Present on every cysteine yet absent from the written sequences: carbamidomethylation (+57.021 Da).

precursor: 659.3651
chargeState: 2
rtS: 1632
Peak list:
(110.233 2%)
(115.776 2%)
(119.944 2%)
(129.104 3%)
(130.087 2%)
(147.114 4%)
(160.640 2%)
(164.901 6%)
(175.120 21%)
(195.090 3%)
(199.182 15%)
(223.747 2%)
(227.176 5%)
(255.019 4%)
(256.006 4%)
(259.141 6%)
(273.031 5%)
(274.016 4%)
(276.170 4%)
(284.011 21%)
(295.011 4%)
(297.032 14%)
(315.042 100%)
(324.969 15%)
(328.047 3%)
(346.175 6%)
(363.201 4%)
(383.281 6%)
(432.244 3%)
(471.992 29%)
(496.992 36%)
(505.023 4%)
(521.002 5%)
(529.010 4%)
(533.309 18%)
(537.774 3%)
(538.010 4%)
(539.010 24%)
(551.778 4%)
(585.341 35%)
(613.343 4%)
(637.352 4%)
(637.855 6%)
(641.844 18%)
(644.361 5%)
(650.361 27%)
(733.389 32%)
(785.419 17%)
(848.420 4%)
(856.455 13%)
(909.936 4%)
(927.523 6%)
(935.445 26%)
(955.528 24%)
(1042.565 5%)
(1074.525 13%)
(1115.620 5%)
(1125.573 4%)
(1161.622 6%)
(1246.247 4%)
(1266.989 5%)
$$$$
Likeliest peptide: LLRSDAEAVSTR
ID confidence: 0.99
Also possible: n/a
Modifications: none | Molecular formula: C54H96N18O20 | Error: +8.2 ppm | Bonds covered: 9 of 11 | Measured neutral mass: 1316.716 Da | Order not shown by the fragments: A6-E7
Annotated peaks:
mz,ion
175.120,y1
276.170,y2
363.201,y3
533.309,y5
733.389,y7
848.420,y8
935.445,y9
227.176,b2
383.281,b3
585.341,b5
785.419,b7
856.455,b8
955.528,b9
1042.565,b10
259.141,y2-NH3
346.175,y3-NH3
1074.525,y10-NH3
537.774,y10-NH3 2+
199.182,a2
650.361,precursor-H2O 2+

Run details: The biological material was derived from Homo sapiens. Proteolysis: trypsin. Tandem mass spectra were obtained by HCD.